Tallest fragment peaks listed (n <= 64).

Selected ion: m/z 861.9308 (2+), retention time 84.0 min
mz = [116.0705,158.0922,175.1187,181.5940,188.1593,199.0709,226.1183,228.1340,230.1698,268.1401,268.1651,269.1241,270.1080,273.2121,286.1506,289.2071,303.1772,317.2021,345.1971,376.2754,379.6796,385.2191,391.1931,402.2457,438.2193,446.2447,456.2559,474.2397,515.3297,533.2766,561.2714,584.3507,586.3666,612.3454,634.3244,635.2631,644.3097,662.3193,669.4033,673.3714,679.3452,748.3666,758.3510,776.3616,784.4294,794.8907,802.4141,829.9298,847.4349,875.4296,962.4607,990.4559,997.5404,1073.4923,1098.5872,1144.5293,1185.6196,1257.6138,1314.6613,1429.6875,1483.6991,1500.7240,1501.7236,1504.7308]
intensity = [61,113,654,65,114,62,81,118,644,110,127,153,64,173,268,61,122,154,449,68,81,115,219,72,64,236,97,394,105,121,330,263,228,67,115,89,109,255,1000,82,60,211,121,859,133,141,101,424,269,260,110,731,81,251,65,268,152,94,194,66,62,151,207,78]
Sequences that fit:
1. (tmt)-DESTNVDM(ox)ALVQR (confidence 99%)
Mods: a TMT 6/10/11-plex tag on the N-terminus and oxidation on M8
Chemical formula: C67[13C]4H120N19[15N]O27S
Theoretical neutral mass: 1721.8457 Da
Residues whose order the peaks leave open: none
Peak annotations: 158.0922 is y(1)-17; 175.1187 is y(1); 228.1340 is int VQ; 230.1698 is cleaved tag; 286.1506 is y(2)-17; 303.1772 is y(2); 317.2021 is a(1); 345.1971 is b(1); 385.2191 is y(3)-17; 402.2457 is y(3); 446.2447 is a(2); 474.2397 is b(2); 515.3297 is y(4); 533.2766 is a(3); 561.2714 is b(3); 586.3666 is y(5); 634.3244 is a(4); 644.3097 is b(4)-18; 662.3193 is b(4); 669.4033 is y(6)-64; 748.3666 is a(5); 758.3510 is b(5)-18; 776.3616 is b(5); 784.4294 is y(7)-64; 829.9298 is precursor-64^2; 847.4349 is a(6); 875.4296 is b(6); 962.4607 is a(7); 990.4559 is b(7); 997.5404 is y(9)-64; 1073.4923 is b(8)-64; 1098.5872 is y(10)-64; 1144.5293 is b(9)-64; 1185.6196 is y(11)-64; 1257.6138 is b(10)-64; 1314.6613 is y(12)-64

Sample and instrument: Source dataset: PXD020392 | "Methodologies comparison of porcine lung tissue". Sample: Sus scrofa domesticus. Experimental condition: material: lung tissue; tmt mix: control and hydrogen sulfide inhalation lung samples; fraction: fraction 4. Enzyme: trypsin. MS/MS on Orbitrap Fusion Lumos, fragmentation by HCD.